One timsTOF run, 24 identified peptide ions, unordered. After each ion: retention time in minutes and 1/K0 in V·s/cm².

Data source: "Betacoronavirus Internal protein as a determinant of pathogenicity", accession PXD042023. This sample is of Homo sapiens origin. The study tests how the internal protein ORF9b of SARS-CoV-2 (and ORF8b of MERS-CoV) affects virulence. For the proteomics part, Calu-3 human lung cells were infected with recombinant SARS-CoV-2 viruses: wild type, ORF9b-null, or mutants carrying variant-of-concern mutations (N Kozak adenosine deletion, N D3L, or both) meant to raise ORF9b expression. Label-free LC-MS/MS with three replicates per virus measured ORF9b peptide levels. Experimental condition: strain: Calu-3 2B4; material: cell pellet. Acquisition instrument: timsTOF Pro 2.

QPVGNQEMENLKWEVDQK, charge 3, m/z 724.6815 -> 1/K0 0.967, RT 33.6 min
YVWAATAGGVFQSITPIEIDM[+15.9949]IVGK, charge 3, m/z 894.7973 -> 1/K0 1.139, RT 55.1 min
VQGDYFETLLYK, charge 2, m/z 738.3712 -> 1/K0 1.052, RT 44.6 min
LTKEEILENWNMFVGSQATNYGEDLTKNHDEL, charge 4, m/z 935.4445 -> 1/K0 1.121, RT 49.1 min
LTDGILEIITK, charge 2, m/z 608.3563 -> 1/K0 0.913, RT 46.7 min
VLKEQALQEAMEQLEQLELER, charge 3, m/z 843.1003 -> 1/K0 0.961, RT 51.1 min
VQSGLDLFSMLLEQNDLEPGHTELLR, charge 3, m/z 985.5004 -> 1/K0 1.044, RT 55.0 min
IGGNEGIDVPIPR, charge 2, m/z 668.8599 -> 1/K0 0.956, RT 37.7 min
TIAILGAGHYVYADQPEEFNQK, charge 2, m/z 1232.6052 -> 1/K0 1.384, RT 40.1 min
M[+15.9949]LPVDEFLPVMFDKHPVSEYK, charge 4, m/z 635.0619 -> 1/K0 0.931, RT 46.8 min
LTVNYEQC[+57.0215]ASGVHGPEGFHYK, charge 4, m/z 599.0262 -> 1/K0 0.863, RT 30.5 min
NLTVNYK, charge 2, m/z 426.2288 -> 1/K0 0.763, RT 18.0 min
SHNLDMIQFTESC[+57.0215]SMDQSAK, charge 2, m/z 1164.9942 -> 1/K0 1.230, RT 36.6 min
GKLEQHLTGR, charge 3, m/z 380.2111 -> 1/K0 0.732, RT 9.9 min
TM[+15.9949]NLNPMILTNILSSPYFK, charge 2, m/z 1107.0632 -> 1/K0 1.244, RT 55.2 min
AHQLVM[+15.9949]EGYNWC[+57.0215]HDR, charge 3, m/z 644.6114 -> 1/K0 0.905, RT 21.7 min
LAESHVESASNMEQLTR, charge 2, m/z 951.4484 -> 1/K0 1.113, RT 25.1 min
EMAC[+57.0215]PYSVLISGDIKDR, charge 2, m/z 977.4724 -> 1/K0 1.205, RT 39.9 min
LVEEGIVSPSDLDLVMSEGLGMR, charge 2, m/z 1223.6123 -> 1/K0 1.309, RT 53.8 min
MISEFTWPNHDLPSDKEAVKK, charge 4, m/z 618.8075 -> 1/K0 0.886, RT 33.0 min
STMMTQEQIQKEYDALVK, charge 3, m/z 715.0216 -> 1/K0 0.896, RT 40.1 min
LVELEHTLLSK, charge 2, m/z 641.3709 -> 1/K0 0.957, RT 33.7 min
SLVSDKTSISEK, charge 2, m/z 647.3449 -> 1/K0 0.950, RT 16.9 min
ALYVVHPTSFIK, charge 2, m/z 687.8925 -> 1/K0 1.023, RT 35.9 min